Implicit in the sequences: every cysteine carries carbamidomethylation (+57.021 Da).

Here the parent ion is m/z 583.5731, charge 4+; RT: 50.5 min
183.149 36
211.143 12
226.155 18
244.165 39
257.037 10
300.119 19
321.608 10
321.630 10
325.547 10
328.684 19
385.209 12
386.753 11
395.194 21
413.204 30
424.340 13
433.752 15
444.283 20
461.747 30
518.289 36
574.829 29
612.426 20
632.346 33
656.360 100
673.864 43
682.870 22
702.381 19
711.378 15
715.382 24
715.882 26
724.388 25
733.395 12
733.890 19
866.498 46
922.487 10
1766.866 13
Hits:
- KPAFNQHVLLDTTPLPDSIPK (99%)
Mods: none; Calculated mass: 2330.2634 Da; Cleavages seen: 10 of 20; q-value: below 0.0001; Protein: NADH-ubiquinone oxidoreductase (CTHT_0010950, G0S0R3); Species: Chaetomium thermophilum; Observed mass: 2330.263 Da; Order not fixed by the main ion series: K1-P2, A3-V8, P14-L15, P16-D17, S18-I19, P20-K21
Fragment matches: 183.149: PL-CO internal | 211.143: PL internal | 226.155: b(2) | 244.165: y(2) | 300.119: PDS internal | 328.684: y(6)^2 | 413.204: LPDS internal | 433.752: y(8)^2 | 444.283: y(4) | 461.747: b(8)^2 | 518.289: b(9)^2 | 574.829: b(10)^2 | 632.346: b(11)^2 | 656.360: y(6) | 673.864: b(12)-H2O^2 | 682.870: b(12)^2 | 724.388: b(13)-H2O^2 | 733.395: b(13)^2 | 733.890: b(13)^2+i | 866.498: y(8) | 922.487: b(8)

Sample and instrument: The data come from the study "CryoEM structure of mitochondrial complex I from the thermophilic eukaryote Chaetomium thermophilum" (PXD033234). Sample: Thermochaetoides thermophila. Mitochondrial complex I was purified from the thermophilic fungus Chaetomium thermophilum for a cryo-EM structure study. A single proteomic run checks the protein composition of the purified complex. Recorded for this sample: material: purified mitochondrial complex I. Protein digestion was performed with trypsin. Fragmentation: HCD; instrument: Orbitrap Fusion Lumos.